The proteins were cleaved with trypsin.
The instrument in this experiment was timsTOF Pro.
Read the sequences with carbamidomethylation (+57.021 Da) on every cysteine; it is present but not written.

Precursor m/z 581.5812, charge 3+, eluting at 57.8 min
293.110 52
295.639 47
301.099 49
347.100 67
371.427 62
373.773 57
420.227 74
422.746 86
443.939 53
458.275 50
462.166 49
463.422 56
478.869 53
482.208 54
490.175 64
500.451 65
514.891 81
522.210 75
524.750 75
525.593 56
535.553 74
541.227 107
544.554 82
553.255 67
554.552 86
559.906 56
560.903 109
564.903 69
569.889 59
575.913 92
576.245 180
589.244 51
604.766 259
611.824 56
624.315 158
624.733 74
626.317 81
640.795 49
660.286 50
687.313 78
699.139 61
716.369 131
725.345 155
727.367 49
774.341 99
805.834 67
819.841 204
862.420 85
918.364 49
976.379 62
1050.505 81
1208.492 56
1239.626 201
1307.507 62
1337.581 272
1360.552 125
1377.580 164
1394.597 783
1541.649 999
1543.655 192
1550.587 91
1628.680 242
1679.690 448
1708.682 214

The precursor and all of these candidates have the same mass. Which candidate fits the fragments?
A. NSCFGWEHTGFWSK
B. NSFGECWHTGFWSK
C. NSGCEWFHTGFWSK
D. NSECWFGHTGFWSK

B, which is NSFGECWHTGFWSK. Matched b and y ions by option: 5 for A, 9 for B, 5 for C and 5 for D.

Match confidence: confident
Ions assigned:
| m/z | ion |
|---|---|
| 347.100 | int(GEC) |
| 420.227 | y3 |
| 524.750 | y8^2 |
| 575.913 | prec-NH3^3 |
| 576.245 | prec-NH3^3+i |
| 604.766 | y9^2 |
| 624.315 | y5 |
| 660.286 | y10-H2O^2 |
| 805.834 | y13-H2O^2 |
| 862.420 | y7 |
| 1337.581 | y10 |
| 1377.580 | y11-NH3 |
| 1394.597 | y11 |
| 1541.649 | y12 |
| 1628.680 | y13 |